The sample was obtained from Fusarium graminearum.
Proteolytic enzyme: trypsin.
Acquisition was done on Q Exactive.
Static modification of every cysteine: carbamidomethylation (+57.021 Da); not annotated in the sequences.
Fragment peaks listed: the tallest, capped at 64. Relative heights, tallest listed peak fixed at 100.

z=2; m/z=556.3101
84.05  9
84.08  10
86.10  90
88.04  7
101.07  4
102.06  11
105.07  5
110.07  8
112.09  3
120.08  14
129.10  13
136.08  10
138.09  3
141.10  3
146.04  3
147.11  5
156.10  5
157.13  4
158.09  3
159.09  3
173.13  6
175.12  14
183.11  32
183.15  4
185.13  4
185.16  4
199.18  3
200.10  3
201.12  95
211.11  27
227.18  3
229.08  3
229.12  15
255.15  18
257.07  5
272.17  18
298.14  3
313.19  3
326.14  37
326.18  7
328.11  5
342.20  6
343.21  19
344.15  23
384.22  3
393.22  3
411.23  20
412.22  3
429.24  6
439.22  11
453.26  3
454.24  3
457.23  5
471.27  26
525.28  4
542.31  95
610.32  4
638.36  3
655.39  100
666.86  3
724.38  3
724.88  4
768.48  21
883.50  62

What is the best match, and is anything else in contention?
EVDILAQAPR
ID confidence: secure

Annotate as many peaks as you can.
Imm-E-H2O 84.05; Imm-L/I 86.10; Imm-D 88.04; Imm-Q 101.07; a1 102.06; Imm-R-NH3 112.09; internal LA-CO 157.13; y1-NH3 158.09; y1 175.12; internal LA 185.13; internal IL-CO 199.18; internal AQ 200.10; a2 201.12; b2-H2O 211.11; internal IL 227.18; b2 229.12; y2-NH3 255.15; y2 272.17; internal LAQ 313.19; b3-H2O 326.14; y3-NH3 326.18; internal DIL 342.20; y3 343.21; b3 344.15; internal LAQA 384.22; a4 429.24; b4-H2O 439.22; y4-H2O 453.26; y4-NH3 454.24; b4 457.23; y4 471.27; y5-NH3 525.28; y5 542.31; y6-NH3 638.36; y6 655.39; y7 768.48; y8 883.50

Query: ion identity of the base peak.
At m/z 655.39 the ion is y6, which denotes the last 6 residues (LAQAPR), charge 1+.

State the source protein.
Chromosome 4, complete genome (FG09800.1, I1RZG0, Gibberella zeae), residues 210 to 219.

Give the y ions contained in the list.
y1, y2, y3, y4, y5, y6, y7 and y8.

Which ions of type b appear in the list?
b2, b3 and b4.